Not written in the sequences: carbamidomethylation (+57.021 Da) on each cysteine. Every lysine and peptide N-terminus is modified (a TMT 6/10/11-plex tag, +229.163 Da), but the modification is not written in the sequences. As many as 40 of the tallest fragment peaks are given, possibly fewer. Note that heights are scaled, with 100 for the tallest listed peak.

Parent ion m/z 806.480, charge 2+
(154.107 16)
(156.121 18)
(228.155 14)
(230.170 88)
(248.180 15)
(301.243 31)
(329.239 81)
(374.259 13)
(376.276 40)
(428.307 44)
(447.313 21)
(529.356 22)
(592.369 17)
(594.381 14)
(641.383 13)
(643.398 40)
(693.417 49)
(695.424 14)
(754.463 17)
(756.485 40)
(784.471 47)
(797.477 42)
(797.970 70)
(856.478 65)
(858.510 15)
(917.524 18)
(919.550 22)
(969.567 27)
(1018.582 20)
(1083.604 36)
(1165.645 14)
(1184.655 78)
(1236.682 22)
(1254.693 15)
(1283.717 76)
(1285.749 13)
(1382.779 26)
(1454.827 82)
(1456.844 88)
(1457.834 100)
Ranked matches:
#1 VSVQDFIFAK: 50%
#2 VVSQDFIFAK: 20%
#3 something unlisted: 30%
Two adjacent residues could be the other way round.
Identified fragments (best match): intact tag (230.170); a1 (301.243); b1 (329.239); y1 (376.276); y2 (447.313); y3 (594.381); b4 (643.398); p-H2O^2+ (797.477); p-NH3^2+ (797.970); y6 (969.567); b7 (1018.582); b8 (1165.645); b9 (1236.682); y9 (1283.717)

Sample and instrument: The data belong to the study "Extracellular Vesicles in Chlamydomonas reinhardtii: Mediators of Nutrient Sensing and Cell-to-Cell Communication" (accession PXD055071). The sample originates from Chlamydomonas reinhardtii. Sample details: material: extracellular vesicles from culture medium. Digested with trypsin. Fragment spectra were generated by HCD and measured on Orbitrap Fusion.